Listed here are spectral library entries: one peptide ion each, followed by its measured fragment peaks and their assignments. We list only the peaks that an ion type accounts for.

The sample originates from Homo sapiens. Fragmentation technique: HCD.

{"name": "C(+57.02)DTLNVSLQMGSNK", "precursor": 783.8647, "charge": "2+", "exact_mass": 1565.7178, "mz_array": [129.10,130.09,133.04,147.11,187.14,201.12,214.12,215.14,217.08,228.13,242.15,248.07,261.16,276.06,329.18,348.19,359.10,377.11,405.21,428.25,472.18,536.25,587.21,646.30,647.28,664.31,777.39,864.42,946.47,963.49,1060.51,1077.54,1190.62,1291.67], "intensity_array": [24,10,37,25,19,16,9,13,7,7,8,19,12,67,24,16,56,100,43,7,9,50,7,8,21,21,27,84,7,30,10,58,17,10], "annotation": ["y1-H2O","y1-NH3","a1","y1","internal-TL-CO","internal-SL","internal-NV","internal-TL","internal-DT","internal-LN","internal-LQ","a2","y2","b2","internal-TLN","y3","b3-H2O","b3","y4","internal-TLNV","b4-H2O","y5","b5-NH3","y6-H2O","y6-NH3","y6","y7","y8","y9-NH3","y9","y10-NH3","y10","y11","y12"]}
Probability correct: 99%

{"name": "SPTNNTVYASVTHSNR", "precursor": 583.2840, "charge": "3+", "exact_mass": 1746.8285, "mz_array": [110.07,136.08,157.10,159.08,159.11,171.11,173.13,175.12,181.10,185.09,187.11,198.09,199.11,201.12,207.11,216.10,229.09,235.11,239.11,257.13,268.13,286.14,289.16,307.65,312.13,330.14,376.19,400.70,431.19,436.22,496.23,513.25,517.76,597.27,614.30,696.33,697.32,713.37,800.40,871.44,1016.49,1017.49,1034.50,1133.57], "intensity_array": [32,100,60,8,11,10,15,13,7,33,7,11,10,10,9,21,14,8,13,16,6,7,8,18,14,9,38,13,7,12,6,54,14,11,90,11,10,25,64,62,6,8,73,14], "annotation": ["Imm-H","Imm-Y","a2","internal-AS","internal-SV-CO","internal-PT-CO","internal-TV-CO","y1","internal-PT-H2O","b2","internal-SV","internal-TN-H2O","internal-PT","internal-TV","internal-YA-CO","internal-TN","internal-NN","internal-YA","internal-TH","y4 2+","b3-H2O","b3","y2","y5 2+","internal-TNN-H2O","internal-TNN","y3","y7 2+","internal-TNNT","y8 2+","y4-NH3","y4","y9 2+","b6-H2O","y5","b7-H2O","b7-NH3","y6","y7","y8","y9-H2O","y9-NH3","y9","y10"]}
Probability correct: 99%